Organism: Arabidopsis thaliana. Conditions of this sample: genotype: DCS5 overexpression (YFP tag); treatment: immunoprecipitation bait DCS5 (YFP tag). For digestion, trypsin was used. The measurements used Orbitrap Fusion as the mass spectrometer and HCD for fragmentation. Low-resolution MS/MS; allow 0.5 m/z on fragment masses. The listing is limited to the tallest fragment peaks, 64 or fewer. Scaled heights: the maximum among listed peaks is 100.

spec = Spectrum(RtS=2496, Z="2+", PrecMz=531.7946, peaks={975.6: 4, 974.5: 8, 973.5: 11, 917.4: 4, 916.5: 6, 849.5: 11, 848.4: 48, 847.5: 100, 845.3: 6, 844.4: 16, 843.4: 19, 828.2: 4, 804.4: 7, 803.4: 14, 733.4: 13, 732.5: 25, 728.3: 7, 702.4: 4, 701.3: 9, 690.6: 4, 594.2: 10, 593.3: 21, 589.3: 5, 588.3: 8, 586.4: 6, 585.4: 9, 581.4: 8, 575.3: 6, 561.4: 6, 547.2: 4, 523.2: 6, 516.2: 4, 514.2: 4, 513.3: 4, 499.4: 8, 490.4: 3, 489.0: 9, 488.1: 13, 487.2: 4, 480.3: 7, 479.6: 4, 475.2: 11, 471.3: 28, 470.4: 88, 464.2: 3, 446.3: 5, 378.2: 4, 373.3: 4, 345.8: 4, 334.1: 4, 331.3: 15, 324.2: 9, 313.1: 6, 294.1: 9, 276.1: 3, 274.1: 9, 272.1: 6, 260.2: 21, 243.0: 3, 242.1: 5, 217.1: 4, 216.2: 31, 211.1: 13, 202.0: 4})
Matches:
1. SKDFDPLLK - 0.99
Formula: C49H79N11O15
Explained intensity: 61%
Bonds covered: 7 of 8
Observed mass: 1061.575 Da
Residues the ladder does not order: S1-K2
Matched peaks: 260.2: y2 +LK, 373.3: y3 +L, 470.4: y4 +P, 585.4: y5 +D, 732.5: y6 +F, 847.5: y7 +D, 216.2: b2 +SK, 331.3: b3 +D, 593.3: b5 +FD, 803.4: b7 +PL, 916.5: b8 +L, 242.1: y2-H2O, 313.1: b3-H2O, 575.3: b5-H2O, 471.3: y4 iso1, 594.2: b5 iso1, 733.4: y6 iso1, 804.4: b7 iso1, 848.4: y7 iso1, 917.4: b8 iso1